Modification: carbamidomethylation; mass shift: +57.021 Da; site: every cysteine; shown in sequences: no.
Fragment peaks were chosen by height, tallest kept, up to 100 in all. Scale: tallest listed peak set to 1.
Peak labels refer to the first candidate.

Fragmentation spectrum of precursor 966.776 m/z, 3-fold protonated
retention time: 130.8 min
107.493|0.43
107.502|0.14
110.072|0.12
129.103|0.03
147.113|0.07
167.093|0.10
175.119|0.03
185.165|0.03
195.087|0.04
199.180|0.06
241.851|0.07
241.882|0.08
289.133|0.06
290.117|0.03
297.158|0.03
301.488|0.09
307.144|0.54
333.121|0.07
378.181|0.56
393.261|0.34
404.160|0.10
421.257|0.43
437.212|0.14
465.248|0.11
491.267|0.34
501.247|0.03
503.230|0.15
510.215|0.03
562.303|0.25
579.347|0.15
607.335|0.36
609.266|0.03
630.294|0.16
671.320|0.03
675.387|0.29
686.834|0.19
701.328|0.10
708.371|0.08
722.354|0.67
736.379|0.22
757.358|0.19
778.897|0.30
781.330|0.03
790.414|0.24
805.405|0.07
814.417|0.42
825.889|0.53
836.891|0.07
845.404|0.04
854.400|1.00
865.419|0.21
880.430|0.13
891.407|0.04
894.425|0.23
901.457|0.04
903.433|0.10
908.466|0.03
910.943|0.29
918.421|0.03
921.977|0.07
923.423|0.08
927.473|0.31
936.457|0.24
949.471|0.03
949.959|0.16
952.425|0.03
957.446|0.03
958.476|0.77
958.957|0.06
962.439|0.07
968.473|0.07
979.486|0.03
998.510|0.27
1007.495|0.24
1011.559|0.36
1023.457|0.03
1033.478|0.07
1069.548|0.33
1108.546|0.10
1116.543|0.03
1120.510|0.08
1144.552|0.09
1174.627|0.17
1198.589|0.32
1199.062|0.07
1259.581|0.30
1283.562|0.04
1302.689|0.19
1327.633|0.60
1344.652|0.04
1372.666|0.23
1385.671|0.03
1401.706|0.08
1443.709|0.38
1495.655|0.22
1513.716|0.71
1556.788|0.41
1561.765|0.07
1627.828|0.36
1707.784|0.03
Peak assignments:
175.119 → y1 +R
501.247 → y3 +YY
630.294 → y4 +E
701.328 → y5 +A
891.407 → y6 +W(kyn)
962.439 → y7 +A
1033.478 → y8 +A
1120.510 → y9 +S
1283.562 → y10 +Y
1495.655 → y12 +PD
333.121 → b3 +M(ox)GQ
404.160 → b4 +A
503.230 → b5 +V
671.320 → b7 +PA
1144.552 → b13-NH3
1385.671 → b16-H2O
Best hit: M(ox)GQAVPAPAGAPPGGQPDYSAAW(kyn)AEYYR (weak, 40%)
Neutral mass: 2897.306 Da

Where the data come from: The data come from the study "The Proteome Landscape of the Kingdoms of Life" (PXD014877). Sample details: organism: Gallus gallus; fraction: high-pH fraction 7. Digestion was done with trypsin. The instrument in this experiment was Q Exactive; ions were fragmented by HCD.